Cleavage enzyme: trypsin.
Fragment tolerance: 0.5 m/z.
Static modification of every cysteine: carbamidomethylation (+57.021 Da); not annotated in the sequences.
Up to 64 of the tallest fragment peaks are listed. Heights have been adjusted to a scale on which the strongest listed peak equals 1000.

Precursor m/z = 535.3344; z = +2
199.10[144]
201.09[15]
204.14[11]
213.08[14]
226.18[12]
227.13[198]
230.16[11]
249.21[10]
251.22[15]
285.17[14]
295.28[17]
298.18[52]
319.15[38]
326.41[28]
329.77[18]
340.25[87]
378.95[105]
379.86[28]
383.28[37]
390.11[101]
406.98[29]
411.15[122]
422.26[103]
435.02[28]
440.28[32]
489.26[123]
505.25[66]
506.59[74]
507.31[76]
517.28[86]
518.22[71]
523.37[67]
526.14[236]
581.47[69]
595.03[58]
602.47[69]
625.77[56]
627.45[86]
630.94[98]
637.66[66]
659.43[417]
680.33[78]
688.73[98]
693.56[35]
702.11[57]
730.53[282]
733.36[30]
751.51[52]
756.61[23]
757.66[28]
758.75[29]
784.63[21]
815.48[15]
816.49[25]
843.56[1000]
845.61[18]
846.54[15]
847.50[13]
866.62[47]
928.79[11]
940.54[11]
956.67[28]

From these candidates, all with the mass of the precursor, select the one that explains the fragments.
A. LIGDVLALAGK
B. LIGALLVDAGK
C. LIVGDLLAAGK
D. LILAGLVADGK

Best fit: D

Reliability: very strong
Fragment assignments: 204.14 = y2; 319.15 = y3; 390.11 = y4; 489.26 = y5; 602.47 = y6; 659.43 = y7; 730.53 = y8; 843.56 = y9; 422.26 = y9 2+; 956.67 = y10; 227.13 = b2; 340.25 = b3; 411.15 = b4; 581.47 = b6; 680.33 = b7; 751.51 = b8; 866.62 = b9; 733.36 = b8-H2O; 199.10 = a2; 383.28 = a4; 440.28 = a5; 526.14 = p-H2O 2+